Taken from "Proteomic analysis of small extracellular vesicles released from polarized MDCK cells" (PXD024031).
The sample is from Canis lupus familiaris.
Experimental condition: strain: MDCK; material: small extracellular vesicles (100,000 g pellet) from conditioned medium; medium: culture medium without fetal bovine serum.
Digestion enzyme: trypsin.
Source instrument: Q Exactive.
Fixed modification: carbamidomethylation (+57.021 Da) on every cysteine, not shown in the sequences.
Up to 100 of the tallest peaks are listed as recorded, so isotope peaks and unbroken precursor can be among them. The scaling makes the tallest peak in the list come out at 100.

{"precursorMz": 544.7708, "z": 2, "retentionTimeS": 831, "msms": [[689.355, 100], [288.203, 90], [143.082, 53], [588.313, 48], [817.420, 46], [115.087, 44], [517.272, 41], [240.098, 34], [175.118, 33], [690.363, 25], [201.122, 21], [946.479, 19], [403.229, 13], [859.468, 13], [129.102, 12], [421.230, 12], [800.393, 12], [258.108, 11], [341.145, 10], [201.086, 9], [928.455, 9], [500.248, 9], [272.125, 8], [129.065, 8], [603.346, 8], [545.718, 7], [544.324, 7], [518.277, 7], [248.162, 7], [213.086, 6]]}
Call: AAEQTANDLR (firm)
Formula: C43H73N15O18 | Calculated monoisotopic mass: 1087.5258 Da | Mass error: +1.1 ppm | Intensity explained: 82% | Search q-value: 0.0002 | Stretches of unproven order: none
Interpreted peaks: a2 at 115.087; b2 at 143.082; y1 at 175.118; int(AE) at 201.086; int(EQ-H2O) at 240.098; int(EQ) at 258.108; b3 at 272.125; y2 at 288.203; y3 at 403.229; y4-NH3 at 500.248; y4 at 517.272; y4 M+1 at 518.277; y5 at 588.313; y6 at 689.355; y6 M+1 at 690.363; y7-NH3 at 800.393; y7 at 817.420; y8-H2O at 928.455